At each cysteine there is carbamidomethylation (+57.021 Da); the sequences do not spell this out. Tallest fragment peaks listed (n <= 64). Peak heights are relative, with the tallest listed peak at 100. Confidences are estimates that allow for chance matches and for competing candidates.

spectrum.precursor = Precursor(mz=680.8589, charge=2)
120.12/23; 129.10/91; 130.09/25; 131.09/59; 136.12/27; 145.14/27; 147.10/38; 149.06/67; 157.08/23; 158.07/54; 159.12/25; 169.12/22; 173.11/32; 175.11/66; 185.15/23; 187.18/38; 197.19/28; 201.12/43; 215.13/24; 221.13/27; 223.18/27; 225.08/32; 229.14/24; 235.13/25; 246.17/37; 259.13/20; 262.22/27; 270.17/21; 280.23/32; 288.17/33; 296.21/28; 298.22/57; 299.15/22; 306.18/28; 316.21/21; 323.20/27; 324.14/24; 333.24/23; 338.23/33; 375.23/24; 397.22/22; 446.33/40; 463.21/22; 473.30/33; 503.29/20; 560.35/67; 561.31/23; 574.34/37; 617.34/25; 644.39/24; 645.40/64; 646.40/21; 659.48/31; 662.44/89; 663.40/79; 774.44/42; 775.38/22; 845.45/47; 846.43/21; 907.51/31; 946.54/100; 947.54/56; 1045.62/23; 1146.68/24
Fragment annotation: {"175.11": "y1", "473.30": "y5", "574.34": "y6", "645.40": "y7", "323.20": "y7^2", "774.44": "y8", "845.45": "y9", "946.54": "y10", "1045.62": "y11", "1146.68": "y12", "316.21": "b3", "157.08": "y1-18", "197.19": "b2-18", "298.22": "b3-18", "397.22": "b4-18", "187.18": "a2", "288.17": "a3", "215.13": "b2 or y2-17", "646.40": "y7 M+1", "775.38": "y8 M+1", "846.43": "y9 M+1", "947.54": "y10 M+1"}
Rank 1: LTTVTAEATGPSGR, 99%
Error: +2.8 ppm
From protein: Cyclic nucleotide-binding domain-containing protein (Tb03.48K5.800, Q582N5)
Position in protein: 274-287
Neutral mass: 1359.703 Da

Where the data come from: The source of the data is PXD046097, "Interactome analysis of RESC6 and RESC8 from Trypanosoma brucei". Sample: Trypanosoma brucei. Experimental condition: strain: procyclic form 29-13; material: mitochondrial extract; extract: streptavidin pulldown of biotinylated proteins; genotype: RESC6-TurboID, RESC14 RNAi. Protease: trypsin. Mass spectrometer: Orbitrap Fusion Lumos. Fragmentation method: HCD. Fragment masses are of low resolution, good to about 0.5 m/z.